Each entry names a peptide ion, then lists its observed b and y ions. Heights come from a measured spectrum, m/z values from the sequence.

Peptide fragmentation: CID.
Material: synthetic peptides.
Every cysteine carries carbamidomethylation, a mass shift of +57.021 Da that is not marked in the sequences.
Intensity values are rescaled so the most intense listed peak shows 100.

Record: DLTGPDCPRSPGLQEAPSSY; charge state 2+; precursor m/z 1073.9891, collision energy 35
-----
356.145;1 <y3>
453.198;55 <y4>
524.235;15 <y5>
599.267;4 <b6>
653.278;3 <y6>
683.825;4 <b13^2>
759.298;9 <b7>
774.859;6 <y14^2>
781.336;10 <y7>
812.375;3 <b15^2>
847.894;22 <b16^2>
880.899;31 <y16^2>
894.420;2 <y8>
896.420;5 <b17^2>
909.410;77 <y17^2>
939.936;15 <b18^2>
951.442;8 <y9>
959.934;45 <y18^2>
983.452;29 <b19^2>
1012.452;12 <b9>
1016.476;7 <y19^2>
1048.495;35 <y10>
1099.484;36 <b10>
1135.527;8 <y11>
1196.536;1 <b11>
1253.558;3 <b12>
1291.628;2 <y12>
1366.642;25 <b13>
1388.680;35 <y13>
1494.701;16 <b14>
1548.711;13 <y14>
1623.743;23 <b15>
1694.780;100 <b16>
1760.791;2 <y16>
1817.812;2 <y17>
-----

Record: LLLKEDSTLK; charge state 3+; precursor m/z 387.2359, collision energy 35
-----
227.175;9 <b2>
410.724;3 <y7^2>
467.266;100 <y8^2>
523.808;14 <y9^2>
692.346;3 <y6>
-----

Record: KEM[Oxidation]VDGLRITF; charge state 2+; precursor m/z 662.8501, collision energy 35
-----
258.145;3 <b2>
267.134;7 <y2>
405.180;3 <b3>
473.245;20 <b8^2>
504.249;7 <b4>
529.787;17 <b9^2>
536.319;17 <y4>
580.311;53 <b10^2>
619.276;50 <b5>
649.403;7 <y5>
706.425;100 <y6>
789.381;7 <b7>
821.452;40 <y7>
920.520;23 <y8>
945.482;3 <b8>
1067.555;27 <y9>
1196.598;27 <y10>
-----

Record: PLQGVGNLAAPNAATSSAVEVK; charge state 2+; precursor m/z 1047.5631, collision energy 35
-----
339.203;4 <b3>
375.224;2 <y3>
396.224;2 <b4>
474.292;2 <y4>
495.293;5 <b5>
545.329;2 <y5>
552.314;7 <b6>
622.828;4 <y13^2>
632.361;3 <y6>
666.357;4 <b7>
719.393;4 <y7>
779.441;11 <b8>
820.441;6 <y8>
850.478;10 <b9>
878.465;2 <y19^2>
891.478;6 <y9>
921.515;29 <b10>
942.495;7 <y20^2>
962.515;4 <y10>
999.037;3 <y21^2>
1076.558;2 <y11>
1132.611;1 <b12>
1173.611;100 <y12>
1203.648;2 <b13>
1244.648;48 <y13>
1274.685;3 <b14>
1315.685;40 <y14>
1375.733;2 <b15>
1428.769;9 <y15>
1542.812;5 <y16>
1599.834;16 <y17>
1698.902;1 <y18>
1719.902;2 <b19>
1755.924;4 <y19>
1848.945;2 <b20>
-----